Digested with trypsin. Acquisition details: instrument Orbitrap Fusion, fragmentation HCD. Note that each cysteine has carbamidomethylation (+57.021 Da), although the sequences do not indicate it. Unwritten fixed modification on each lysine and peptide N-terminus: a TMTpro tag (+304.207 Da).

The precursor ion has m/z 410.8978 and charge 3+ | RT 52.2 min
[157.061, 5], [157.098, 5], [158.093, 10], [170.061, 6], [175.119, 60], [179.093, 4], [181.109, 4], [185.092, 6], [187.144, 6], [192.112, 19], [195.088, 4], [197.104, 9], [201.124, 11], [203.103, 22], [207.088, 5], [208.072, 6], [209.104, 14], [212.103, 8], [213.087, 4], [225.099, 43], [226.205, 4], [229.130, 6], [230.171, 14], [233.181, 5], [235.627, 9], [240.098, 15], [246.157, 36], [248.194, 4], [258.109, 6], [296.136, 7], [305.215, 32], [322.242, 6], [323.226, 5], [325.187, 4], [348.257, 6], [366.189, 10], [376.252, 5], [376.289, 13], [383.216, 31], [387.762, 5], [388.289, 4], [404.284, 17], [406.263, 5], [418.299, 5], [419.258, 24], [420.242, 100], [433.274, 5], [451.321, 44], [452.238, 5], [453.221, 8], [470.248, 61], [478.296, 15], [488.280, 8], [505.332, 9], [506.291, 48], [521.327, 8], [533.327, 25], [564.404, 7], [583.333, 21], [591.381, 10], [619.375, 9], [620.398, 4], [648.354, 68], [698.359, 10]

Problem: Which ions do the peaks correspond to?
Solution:
| m/z | ion |
|---|---|
| 420.242 | b1 |
| 648.354 | b3 |
| 470.248 | y4 |
| 175.119 | y1 |
| 225.099 | int. SH |
| 246.157 | y2 |
| 305.215 | cleaved tag |
| 383.216 | y3 |
| 533.327 | b2 |
| 583.333 | y5 |
| 192.112 | y3^2 |
| 209.104 | int. HA |
| 201.124 | int. LS |
| 366.189 | y3-17 |
| 698.359 | y6 |
| 158.093 | y1-17 |
| 235.627 | y4^2 |
| 197.104 | int. SH-28 |
| 505.332 | a2 |
| 453.221 | y4-17 |
| 296.136 | int. SHA |
| 229.130 | y2-17 |
| 452.238 | y4-18 |
| 207.088 | int. SH-18 |
| 181.109 | int. HA-28 |

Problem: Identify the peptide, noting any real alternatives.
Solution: DLDLSHAR - firm

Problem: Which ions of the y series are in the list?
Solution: y1, y2, y3, y4, y5 and y6.

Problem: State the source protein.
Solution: Reelin (Reln, P58751), residues 2219 to 2226.